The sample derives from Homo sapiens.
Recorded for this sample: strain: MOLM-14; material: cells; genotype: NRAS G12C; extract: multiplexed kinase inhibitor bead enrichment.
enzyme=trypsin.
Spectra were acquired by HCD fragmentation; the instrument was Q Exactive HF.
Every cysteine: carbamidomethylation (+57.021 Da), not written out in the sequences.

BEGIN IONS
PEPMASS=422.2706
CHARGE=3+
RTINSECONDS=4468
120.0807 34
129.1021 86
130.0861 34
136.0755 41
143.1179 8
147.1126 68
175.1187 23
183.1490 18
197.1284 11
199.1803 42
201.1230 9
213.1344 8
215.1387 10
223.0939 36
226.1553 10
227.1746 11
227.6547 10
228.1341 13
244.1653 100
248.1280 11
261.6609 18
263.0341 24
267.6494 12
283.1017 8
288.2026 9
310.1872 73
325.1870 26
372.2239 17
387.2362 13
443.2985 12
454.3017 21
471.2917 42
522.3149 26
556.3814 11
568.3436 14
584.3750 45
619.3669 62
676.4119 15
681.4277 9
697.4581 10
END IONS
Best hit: KSGVVLLNPIPK, probability 99%
PTMs: none
Formula: C59H105N15O15
Precursor mass error: -1.2 ppm
Cleavages seen: 7 of 11
Order taken from the database: K1-V4, P9-I10
Fragment matches:
- 147.1126: y1
- 244.1653: y2
- 454.3017: y4
- 227.6547: y4++
- 568.3436: y5
- 681.4277: y6
- 372.2239: b4
- 471.2917: b5
- 584.3750: b6
- 697.4581: b7
- 129.1021: y1-H2O
- 130.0861: y1-NH3
- 226.1553: y2-H2O
- 443.2985: a5
- 556.3814: a6
- 325.1870: internal LNP